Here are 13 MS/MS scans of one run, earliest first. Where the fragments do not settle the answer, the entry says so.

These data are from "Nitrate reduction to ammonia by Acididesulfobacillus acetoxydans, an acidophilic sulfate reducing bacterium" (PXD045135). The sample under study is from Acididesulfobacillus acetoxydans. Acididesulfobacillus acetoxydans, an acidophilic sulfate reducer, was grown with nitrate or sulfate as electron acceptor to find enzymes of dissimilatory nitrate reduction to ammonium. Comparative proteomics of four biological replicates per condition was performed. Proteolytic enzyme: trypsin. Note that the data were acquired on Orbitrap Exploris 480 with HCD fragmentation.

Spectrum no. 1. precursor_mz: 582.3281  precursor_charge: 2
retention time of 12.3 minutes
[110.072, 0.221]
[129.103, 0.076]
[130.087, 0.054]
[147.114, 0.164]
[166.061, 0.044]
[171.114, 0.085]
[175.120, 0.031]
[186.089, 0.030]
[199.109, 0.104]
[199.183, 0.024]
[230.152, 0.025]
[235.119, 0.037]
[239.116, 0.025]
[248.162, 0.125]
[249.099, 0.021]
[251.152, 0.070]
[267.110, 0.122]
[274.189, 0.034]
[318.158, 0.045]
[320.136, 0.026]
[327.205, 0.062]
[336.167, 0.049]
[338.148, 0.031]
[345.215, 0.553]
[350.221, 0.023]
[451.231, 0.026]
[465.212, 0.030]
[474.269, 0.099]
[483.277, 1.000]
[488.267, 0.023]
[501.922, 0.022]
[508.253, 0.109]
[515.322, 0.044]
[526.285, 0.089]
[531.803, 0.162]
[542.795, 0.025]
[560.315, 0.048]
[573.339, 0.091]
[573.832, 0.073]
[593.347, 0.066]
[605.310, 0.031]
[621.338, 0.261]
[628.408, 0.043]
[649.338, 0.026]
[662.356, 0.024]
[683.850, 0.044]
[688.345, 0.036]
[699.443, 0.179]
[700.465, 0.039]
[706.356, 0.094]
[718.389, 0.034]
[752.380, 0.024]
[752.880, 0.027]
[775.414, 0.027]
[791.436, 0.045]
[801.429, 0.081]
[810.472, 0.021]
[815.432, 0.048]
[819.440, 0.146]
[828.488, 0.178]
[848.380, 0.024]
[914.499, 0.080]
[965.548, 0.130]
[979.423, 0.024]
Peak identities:
ion	m/z
y1	147.11
y2	248.16
y3	345.22
y5	515.32
y6	628.41
y7	699.44
y8	828.49
y9	965.55
y9++	483.28
y10++	531.80
b2	199.11
b3	336.17
b4	465.21
b6	649.34
b7	706.36
b8	819.44
y1-H2O	129.10
y1-NH3	130.09
y2-H2O	230.15
y3-H2O	327.21
y8-H2O	810.47
y9-H2O++	474.27
b3-H2O	318.16
b7-H2O	688.35
b8-H2O	801.43
a2	171.11
a6	621.34
int. PH	235.12
int. HE-CO	239.12
int. HE-H2O	249.10
int. HE	267.11
int. HEA-H2O	320.14
int. HEA	338.15
int. HEAL	451.23
int. PHEALG	605.31
H immonium	110.07
Candidates, best first:
* TPHEALGIPTK (confidence 0.99)
Mods: none; Theoretical neutral mass: 1162.6346 Da; Protein: Glutamate mutase epsilon subunit (glmE, A0A8S0VVH7); Position in protein: 327-337; Taxon: Acididesulfobacillus acetoxydans

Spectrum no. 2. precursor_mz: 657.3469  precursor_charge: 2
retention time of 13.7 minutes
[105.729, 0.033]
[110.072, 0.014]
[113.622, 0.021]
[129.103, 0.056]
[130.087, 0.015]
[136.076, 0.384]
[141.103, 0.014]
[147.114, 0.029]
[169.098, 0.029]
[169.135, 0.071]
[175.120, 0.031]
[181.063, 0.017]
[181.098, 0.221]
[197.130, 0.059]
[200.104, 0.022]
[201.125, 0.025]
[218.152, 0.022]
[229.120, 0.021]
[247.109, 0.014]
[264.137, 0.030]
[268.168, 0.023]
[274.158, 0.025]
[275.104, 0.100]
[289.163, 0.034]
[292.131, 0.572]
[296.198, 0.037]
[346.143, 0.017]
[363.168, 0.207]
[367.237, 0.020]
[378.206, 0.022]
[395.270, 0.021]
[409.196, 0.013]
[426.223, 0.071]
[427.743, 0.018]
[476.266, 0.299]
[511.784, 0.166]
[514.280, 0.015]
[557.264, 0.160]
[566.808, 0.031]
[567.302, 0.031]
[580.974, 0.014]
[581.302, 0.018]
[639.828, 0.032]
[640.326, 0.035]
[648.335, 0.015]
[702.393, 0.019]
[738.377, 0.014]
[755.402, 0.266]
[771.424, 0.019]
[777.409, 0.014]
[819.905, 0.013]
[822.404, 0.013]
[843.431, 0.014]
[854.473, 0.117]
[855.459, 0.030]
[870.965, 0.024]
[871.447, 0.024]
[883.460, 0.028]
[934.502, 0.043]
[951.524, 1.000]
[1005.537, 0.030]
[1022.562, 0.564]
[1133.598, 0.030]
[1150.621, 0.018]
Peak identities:
ion	m/z
y1	175.12
y2	289.16
y3	426.22
y4	557.26
y6	755.40
y6++	378.21
y7	854.47
y7++	427.74
y8	951.52
y8++	476.27
y9	1022.56
y9++	511.78
y10	1150.62
b2	292.13
b3	363.17
y3-NH3	409.20
y6-NH3	738.38
y8-NH3	934.50
y9-NH3	1005.54
y10-NH3	1133.60
y10-NH3++	567.30
b2-NH3	275.10
b3-NH3	346.14
b8-NH3	871.45
a2	264.14
prec-H2O++	648.34
int. AP-CO	141.10
int. AP	169.10
int. PV-CO	169.14
int. PV	197.13
int. QA	200.10
int. APV	268.17
int. PVV	296.20
int. APVV	367.24
int. PVVV	395.27
H immonium	110.07
Y immonium	136.08
Candidates, best first:
* YQAPVVVMHNR (confidence 0.99)
Mods: none; Theoretical neutral mass: 1312.6710 Da; Protein: Dihydropteroate synthase (DEACI_0549, A0A8S0Y1S9); Position in protein: 259-269; Taxon: Acididesulfobacillus acetoxydans

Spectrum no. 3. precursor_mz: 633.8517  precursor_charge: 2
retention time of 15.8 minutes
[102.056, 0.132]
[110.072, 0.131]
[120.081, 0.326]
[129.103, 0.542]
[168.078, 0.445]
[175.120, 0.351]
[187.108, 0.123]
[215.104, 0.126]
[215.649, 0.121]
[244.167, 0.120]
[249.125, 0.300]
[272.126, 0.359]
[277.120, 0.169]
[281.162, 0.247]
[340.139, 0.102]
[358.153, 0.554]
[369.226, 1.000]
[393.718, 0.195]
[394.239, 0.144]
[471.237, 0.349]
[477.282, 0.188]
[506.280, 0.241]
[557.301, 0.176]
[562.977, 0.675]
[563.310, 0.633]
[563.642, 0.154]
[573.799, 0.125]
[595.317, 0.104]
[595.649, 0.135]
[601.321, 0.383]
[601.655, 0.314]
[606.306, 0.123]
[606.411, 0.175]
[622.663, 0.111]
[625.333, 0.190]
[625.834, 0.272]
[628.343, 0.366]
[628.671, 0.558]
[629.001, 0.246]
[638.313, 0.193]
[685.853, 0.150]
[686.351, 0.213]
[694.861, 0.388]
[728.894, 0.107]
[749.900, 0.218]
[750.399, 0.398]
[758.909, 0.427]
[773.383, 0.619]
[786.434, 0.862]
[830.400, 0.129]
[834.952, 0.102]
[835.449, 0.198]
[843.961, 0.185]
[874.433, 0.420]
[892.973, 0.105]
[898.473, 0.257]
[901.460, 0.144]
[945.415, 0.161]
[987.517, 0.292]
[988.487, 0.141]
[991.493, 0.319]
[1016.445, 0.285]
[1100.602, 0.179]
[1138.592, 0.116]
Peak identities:
ion	m/z
y1	175.12
y3	369.23
y10	1138.59
b8	898.47
prec-NH3++	625.33
prec-NH3++ isotope	625.83
Candidates, best first:
* KPDVVIMDPPR (confidence 0.90)
Mods: none; Theoretical neutral mass: 1265.6802 Da; Protein: 23S rRNA (Uracil(1939)-C(5))-methyltransferase RlmD (DEACI_2851, A0A8S0X6B6); Position in protein: 560-570; Taxon: Acididesulfobacillus acetoxydans

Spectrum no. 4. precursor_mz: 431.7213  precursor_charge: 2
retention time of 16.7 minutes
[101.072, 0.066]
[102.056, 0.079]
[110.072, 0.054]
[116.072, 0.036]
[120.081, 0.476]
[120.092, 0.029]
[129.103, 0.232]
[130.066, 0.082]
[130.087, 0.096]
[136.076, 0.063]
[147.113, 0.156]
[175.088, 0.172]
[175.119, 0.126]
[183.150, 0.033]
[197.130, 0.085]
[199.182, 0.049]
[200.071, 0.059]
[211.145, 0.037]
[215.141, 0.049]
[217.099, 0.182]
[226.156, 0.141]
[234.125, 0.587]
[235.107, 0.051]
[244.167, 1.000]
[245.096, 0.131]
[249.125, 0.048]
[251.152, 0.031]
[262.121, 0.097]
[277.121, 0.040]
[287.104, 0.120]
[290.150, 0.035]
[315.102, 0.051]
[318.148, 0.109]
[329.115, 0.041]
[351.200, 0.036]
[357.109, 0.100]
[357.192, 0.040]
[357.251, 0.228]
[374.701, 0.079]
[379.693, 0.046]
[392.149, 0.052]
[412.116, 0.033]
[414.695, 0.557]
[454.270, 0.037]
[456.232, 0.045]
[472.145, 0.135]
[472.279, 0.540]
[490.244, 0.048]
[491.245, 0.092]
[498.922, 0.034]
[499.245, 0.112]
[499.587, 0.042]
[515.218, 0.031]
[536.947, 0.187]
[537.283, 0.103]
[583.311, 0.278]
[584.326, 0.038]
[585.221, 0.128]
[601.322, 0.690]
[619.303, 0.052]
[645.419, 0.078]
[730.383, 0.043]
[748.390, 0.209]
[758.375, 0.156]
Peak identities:
ion	m/z
y1	147.11
y2	244.17
y3	357.25
y4	472.28
y5	601.32
y6	748.39
y6++	374.70
b2	262.12
y1-H2O	129.10
y1-NH3	130.09
y2-H2O	226.16
y4-H2O	454.27
y5-H2O	583.31
y6-H2O	730.38
b2-NH3	245.10
a2	234.13
int. LP-CO	183.15
int. LP	211.15
int. FE-CO	249.13
int. FE	277.12
int. FED	392.15
E immonium	102.06
F immonium	120.08
Candidates, best first:
* NFEDLPK (confidence 0.99)
Mods: none; Theoretical neutral mass: 861.4232 Da; Protein: Adenylosuccinate synthetase (purA, A0A8S0WE23); Position in protein: 385-391; Taxon: Acididesulfobacillus acetoxydans

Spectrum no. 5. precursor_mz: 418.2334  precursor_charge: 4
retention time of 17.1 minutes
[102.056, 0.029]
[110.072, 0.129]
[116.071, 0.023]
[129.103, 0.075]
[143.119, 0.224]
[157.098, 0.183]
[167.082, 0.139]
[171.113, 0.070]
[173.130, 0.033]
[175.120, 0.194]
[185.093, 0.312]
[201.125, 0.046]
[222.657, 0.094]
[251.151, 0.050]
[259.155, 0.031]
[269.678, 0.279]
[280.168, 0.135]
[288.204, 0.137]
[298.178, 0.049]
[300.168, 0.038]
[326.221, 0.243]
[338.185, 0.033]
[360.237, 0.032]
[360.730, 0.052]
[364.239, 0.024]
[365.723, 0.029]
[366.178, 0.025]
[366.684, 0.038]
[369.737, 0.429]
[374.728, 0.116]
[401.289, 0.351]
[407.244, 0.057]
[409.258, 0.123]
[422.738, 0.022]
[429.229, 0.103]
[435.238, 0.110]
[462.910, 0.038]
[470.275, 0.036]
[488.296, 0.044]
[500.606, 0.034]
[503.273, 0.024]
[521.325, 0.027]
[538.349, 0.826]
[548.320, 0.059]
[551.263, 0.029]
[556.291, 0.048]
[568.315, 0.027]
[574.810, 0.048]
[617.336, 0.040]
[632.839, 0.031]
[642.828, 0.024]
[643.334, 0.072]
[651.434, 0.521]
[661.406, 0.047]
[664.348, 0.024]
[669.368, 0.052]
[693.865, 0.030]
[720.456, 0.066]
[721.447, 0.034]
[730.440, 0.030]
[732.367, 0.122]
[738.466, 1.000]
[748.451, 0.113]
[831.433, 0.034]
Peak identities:
ion	m/z
y3	360.24
y4	488.30
y5	617.34
y6	732.37
y6++	366.68
y7	831.43
y10++	574.81
y11++	643.33
y11+++	429.23
y12++	693.87
y12+++	462.91
y13+++	500.61
b2	171.11
y1-H2O	129.10
y5-H2O++	300.17
a2	143.12
E immonium	102.06
H immonium	110.07
Candidates, best first:
* AVLTHGFLVDEQGRK (confidence 0.90)
Mods: none; Theoretical neutral mass: 1668.8948 Da; Protein: Isoleucine--tRNA ligase (ileS, A0A8S0W560); Position in protein: 580-594; Taxon: Acididesulfobacillus acetoxydans

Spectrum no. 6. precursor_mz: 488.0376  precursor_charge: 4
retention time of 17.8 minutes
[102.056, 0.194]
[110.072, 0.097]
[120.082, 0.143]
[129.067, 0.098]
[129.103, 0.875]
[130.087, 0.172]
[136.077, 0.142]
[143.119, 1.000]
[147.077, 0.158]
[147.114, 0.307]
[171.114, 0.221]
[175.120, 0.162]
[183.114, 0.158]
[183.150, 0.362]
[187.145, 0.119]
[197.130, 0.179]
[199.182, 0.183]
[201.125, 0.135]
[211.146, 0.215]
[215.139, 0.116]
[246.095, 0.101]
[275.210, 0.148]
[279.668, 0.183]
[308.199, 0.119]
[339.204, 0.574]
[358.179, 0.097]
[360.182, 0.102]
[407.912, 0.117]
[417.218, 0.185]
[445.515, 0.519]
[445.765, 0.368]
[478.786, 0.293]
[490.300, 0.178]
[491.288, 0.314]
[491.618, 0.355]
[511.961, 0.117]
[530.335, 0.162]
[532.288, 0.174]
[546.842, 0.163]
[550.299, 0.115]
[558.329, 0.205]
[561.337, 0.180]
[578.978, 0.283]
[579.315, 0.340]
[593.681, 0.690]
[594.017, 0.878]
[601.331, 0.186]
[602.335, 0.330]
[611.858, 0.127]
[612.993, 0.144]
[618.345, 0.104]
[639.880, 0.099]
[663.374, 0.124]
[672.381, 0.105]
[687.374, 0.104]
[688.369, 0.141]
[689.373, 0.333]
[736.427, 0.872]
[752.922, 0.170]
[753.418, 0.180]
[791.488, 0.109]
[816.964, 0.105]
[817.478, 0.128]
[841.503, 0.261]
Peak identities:
ion	m/z
y1	147.11
y2	275.21
y5	558.33
y5++	279.67
y6	687.37
y13++	736.43
y13+++	491.29
y15++	841.50
y15+++	561.34
y16+++	593.68
y16++++	445.52
b2	171.11
y1-H2O	129.10
y1-NH3	130.09
a2	143.12
int. LPP	308.20
E immonium	102.06
H immonium	110.07
y16++++ isotope	445.77
y13+++ isotope	491.62
y16+++ isotope	594.02
Candidates, best first:
* GLPPLPAHRPLLEGPEKK (confidence 0.90)
Mods: none; Theoretical neutral mass: 1948.1258 Da; Protein: Dimethyl sulfoxide reductase DmsA (DEACI_1820, A0A8S0XWP5); Position in protein: 538-555; Taxon: Acididesulfobacillus acetoxydans

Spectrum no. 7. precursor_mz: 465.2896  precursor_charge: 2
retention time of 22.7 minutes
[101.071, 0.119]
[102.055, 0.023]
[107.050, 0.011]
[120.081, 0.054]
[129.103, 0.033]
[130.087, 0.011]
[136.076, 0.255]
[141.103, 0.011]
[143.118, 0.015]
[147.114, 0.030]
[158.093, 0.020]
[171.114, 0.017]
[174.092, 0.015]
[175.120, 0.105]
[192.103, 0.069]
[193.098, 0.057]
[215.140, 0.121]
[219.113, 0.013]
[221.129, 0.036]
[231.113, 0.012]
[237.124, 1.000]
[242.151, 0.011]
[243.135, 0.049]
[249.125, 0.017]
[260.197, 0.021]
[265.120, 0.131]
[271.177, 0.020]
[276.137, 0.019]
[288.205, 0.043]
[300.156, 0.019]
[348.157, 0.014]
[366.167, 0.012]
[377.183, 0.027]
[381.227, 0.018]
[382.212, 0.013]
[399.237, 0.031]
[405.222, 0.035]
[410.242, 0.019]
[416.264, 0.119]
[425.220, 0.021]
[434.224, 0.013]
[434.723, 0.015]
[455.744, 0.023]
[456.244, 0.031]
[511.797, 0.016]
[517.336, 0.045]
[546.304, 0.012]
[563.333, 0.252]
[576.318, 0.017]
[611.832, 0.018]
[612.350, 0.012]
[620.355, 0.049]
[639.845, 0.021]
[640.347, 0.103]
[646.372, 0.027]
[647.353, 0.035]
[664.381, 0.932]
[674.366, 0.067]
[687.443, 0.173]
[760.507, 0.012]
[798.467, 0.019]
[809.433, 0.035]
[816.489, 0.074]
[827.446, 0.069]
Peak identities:
ion	m/z
y1	147.11
y2	260.20
y5	517.34
y7	687.44
y8	816.49
b2	243.14
b3	300.16
y1-H2O	129.10
y1-NH3	130.09
y8-H2O	798.47
a2	215.14
E immonium	102.06
Candidates, best first:
* LEGIGTVLK (confidence 0.90)
Mods: none; Theoretical neutral mass: 928.5593 Da; Protein: Chemotaxis protein CheA (DEACI_0275, A0A8S0VYF8); Position in protein: 245-253; Taxon: Acididesulfobacillus acetoxydans
Probable second peptide in the scan: TYTFQLR [z=2] - y1 175.12, b2 265.12, y2 288.21, b3 366.17, y3 416.26, y4 563.33, y5 664.38, y6 827.45

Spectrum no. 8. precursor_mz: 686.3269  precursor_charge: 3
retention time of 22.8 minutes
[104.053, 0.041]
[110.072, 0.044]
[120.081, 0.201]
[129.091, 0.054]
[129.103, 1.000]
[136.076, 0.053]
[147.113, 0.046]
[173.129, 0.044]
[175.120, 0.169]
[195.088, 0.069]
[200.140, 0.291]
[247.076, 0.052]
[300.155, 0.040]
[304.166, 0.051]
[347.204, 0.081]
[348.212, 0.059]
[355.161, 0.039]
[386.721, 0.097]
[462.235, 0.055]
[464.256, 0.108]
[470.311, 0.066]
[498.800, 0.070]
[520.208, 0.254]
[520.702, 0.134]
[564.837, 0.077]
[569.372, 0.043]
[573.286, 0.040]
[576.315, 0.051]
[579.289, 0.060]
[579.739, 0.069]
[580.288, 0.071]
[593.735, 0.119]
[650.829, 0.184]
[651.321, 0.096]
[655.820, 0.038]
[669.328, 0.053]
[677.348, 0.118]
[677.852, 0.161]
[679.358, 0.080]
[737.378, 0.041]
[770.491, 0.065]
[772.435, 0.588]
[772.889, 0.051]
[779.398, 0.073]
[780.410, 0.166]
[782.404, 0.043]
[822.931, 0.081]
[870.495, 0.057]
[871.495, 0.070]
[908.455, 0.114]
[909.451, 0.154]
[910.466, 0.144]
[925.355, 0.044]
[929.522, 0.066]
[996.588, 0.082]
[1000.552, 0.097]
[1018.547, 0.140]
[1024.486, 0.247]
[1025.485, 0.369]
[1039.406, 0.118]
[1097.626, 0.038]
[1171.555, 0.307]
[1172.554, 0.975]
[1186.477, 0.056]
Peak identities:
ion	m/z
y1	175.12
y5	576.32
y7	772.44
y7++	386.72
y8	871.50
b2	195.09
b7	925.36
b8	1039.41
b8++	520.21
b9	1186.48
b9++	593.74
y9-H2O	1000.55
y13-H2O++	772.89
H immonium	110.07
F immonium	120.08
Y immonium	136.08
Candidates, best first:
* GHYHEDWNFVPVKTGDR (confidence 0.90)
Mods: none; Theoretical neutral mass: 2055.9551 Da; Protein: Anaerobic nitric oxide reductase flavorubredoxin (DEACI_1566, A0A8S0WYQ5); Position in protein: 112-128; Taxon: Acididesulfobacillus acetoxydans

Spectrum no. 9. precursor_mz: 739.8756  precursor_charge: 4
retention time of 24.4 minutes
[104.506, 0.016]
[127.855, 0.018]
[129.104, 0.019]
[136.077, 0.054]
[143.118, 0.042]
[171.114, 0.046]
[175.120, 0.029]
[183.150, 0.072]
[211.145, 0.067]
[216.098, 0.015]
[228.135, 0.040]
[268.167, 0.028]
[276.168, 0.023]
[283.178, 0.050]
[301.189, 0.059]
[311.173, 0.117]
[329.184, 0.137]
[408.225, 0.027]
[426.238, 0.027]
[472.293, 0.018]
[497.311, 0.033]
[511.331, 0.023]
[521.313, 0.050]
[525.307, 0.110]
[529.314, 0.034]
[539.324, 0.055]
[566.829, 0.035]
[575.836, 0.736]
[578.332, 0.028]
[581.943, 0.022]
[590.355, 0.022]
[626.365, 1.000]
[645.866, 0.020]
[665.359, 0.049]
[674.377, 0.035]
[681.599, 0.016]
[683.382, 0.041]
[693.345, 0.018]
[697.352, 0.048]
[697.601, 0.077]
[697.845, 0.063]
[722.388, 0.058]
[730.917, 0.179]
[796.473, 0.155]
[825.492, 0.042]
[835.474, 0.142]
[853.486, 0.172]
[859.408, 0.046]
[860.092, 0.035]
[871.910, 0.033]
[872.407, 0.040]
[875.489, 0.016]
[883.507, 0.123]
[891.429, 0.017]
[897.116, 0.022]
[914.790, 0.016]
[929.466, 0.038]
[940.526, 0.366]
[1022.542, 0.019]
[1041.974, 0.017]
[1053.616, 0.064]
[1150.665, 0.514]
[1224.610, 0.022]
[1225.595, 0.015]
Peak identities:
ion	m/z
y5	590.36
y8	875.49
y22+++	859.41
y23+++	897.12
y24+++	929.47
y24++++	697.35
b2	171.11
b3	268.17
y1-H2O	129.10
a2	143.12
Y immonium	136.08
y24++++ isotope	697.60
Candidates, best first:
* GLPLAYNKDM(+15.99)QEDKESVFDAVDTVKK (confidence 0.60)
Probable second peptide in the scan: IGGTPLGSGIPGPVTR [z=2] - y1 175.12, b3 228.14, y2 276.17, b4 329.18, b5 426.24, y4 472.29, y5 529.31, b6 539.32, y6 626.37, b8 683.38, y8 796.47, b10 853.49, y9 883.51, y10 940.53, y11 1053.62, y12 1150.67

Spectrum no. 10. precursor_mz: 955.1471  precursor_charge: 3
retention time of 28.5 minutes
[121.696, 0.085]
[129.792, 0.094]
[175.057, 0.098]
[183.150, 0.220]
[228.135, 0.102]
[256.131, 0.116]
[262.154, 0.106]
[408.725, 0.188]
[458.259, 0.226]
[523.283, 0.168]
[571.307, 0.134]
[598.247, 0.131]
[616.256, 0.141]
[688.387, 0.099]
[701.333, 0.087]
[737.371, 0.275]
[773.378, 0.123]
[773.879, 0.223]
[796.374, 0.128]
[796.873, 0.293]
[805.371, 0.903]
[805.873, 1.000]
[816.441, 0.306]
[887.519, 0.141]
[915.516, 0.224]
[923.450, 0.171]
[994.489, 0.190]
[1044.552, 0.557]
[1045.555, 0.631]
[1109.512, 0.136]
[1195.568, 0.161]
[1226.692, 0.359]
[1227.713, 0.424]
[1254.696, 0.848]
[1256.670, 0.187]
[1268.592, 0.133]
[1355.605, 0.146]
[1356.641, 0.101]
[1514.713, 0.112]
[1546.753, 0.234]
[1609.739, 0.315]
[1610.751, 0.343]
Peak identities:
ion	m/z
y2	262.15
y6	737.37
y7	923.45
y8	994.49
y9	1109.51
y15	1609.74
y15++	805.37
b6	688.39
b7	816.44
b7++	408.73
b8	915.52
b8++	458.26
b9	1044.55
b10++	571.31
b11	1254.70
y15-CH4SO++	773.38
y15-H2O++	796.37
a8	887.52
a11	1226.69
int. QV	228.14
int. PGT	256.13
y15-CH4SO++ isotope	773.88
y15++ isotope	805.87
b9 isotope	1045.56
y15 isotope	1610.75
Candidates, best first:
* SARLPYQVEPIPGTSGTDAWTM(+15.99)QVSR (confidence 0.90)
Mods: oxidation on M22; Theoretical neutral mass: 2862.3970 Da; Protein: Peptidase M42, domain 2 (DEACI_2551, A0A8S0WZA5); Position in protein: 276-301; Taxon: Acididesulfobacillus acetoxydans

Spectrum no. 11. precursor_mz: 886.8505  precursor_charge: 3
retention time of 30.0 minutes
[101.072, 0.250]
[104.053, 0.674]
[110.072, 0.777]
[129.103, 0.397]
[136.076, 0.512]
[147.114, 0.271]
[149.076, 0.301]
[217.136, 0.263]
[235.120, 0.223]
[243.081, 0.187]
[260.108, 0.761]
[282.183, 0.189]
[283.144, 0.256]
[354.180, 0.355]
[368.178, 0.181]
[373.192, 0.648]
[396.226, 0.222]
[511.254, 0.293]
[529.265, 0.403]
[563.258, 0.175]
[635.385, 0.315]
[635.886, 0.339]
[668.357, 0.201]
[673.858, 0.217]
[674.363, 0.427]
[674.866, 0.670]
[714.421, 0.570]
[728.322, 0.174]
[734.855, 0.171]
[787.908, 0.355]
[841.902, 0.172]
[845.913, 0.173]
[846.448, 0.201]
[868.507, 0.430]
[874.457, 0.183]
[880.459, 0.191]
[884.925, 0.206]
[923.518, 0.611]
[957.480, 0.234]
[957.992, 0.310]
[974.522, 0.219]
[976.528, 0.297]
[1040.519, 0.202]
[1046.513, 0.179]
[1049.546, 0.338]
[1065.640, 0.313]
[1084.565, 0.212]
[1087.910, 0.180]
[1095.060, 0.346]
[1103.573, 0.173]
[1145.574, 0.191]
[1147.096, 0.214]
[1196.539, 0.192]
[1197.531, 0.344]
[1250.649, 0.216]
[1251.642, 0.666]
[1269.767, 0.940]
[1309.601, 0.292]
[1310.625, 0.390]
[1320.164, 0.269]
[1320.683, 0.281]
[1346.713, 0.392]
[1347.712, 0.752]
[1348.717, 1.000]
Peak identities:
ion	m/z
y1	147.11
y12	1269.77
y12++	635.39
y17++	868.51
y21++	1065.64
b5	529.27
b9	923.52
y1-H2O	129.10
b5-H2O	511.25
Q immonium	101.07
y12++ isotope	635.89
Candidates, best first:
* EGDKVPLALPGAQLPNGLTIQASKLK (confidence 0.60)

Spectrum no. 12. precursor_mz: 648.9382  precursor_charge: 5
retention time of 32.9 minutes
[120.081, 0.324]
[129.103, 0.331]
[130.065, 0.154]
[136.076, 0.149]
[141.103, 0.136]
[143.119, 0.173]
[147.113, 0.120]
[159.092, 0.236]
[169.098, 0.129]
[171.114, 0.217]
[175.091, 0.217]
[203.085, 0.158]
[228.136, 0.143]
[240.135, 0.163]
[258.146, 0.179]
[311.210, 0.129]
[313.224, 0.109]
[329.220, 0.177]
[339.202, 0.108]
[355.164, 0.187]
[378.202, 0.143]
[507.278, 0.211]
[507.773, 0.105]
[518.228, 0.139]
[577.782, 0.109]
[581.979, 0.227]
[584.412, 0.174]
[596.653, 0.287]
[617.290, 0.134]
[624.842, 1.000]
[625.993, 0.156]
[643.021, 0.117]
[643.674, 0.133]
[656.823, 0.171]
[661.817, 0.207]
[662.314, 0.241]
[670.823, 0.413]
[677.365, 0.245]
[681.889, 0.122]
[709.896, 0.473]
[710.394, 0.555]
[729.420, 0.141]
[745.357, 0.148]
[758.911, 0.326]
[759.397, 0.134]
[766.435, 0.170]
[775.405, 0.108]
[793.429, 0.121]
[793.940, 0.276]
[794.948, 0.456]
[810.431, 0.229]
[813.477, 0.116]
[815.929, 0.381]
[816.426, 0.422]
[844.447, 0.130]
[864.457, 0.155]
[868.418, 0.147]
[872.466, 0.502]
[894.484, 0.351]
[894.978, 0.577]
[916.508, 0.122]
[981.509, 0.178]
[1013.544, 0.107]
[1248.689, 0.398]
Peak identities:
ion	m/z
y1	147.11
y5	584.41
y7	813.48
y14++	810.43
y16++	894.48
y16+++	596.65
b6	775.41
b9++	577.78
b10++	670.82
y1-H2O	129.10
b10-H2O++	661.82
b10-NH3++	662.31
int. PAA	240.14
int. PAAD	355.16
int. PAADY	518.23
F immonium	120.08
Y immonium	136.08
W immonium	159.09
y16++ isotope	894.98
Candidates, best first:
* FKNKEQDYTWIPAADYVQVMNDPVLKK (confidence 0.90)
Mods: none; Theoretical neutral mass: 3239.6325 Da; Protein: Heme-binding protein A (DEACI_0294, A0A8S0W1P5); Position in protein: 290-316; Taxon: Acididesulfobacillus acetoxydans

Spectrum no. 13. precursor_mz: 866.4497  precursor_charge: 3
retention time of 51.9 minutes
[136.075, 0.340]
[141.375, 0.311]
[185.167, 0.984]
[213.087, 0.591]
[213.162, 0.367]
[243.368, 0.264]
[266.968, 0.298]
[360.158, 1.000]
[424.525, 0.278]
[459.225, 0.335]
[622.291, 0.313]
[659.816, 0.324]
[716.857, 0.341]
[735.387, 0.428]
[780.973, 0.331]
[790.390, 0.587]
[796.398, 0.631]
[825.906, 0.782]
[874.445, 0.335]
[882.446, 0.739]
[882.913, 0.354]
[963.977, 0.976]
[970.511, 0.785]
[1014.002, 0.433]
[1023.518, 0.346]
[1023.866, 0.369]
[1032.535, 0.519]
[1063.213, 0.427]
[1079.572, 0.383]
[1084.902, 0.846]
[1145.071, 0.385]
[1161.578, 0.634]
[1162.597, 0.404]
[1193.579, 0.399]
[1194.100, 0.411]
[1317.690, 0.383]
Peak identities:
ion	m/z
y9	1032.54
y10	1161.58
y12	1317.69
y13++	716.86
y14++	790.39
y15++	825.91
y16++	882.45
y17++	963.98
b2	213.16
a2	185.17
int. PDF	360.16
int. PDFV	459.23
int. PDFVY	622.29
Y immonium	136.08
Candidates, best first:
* VLPDFVYLAFDGVESAEEAEKLR (confidence 0.90)
Mods: none; Theoretical neutral mass: 2596.3061 Da; Protein: Ribosome maturation factor RimM (rimM, A0A8S0WHH7); Position in protein: 55-77; Taxon: Acididesulfobacillus acetoxydans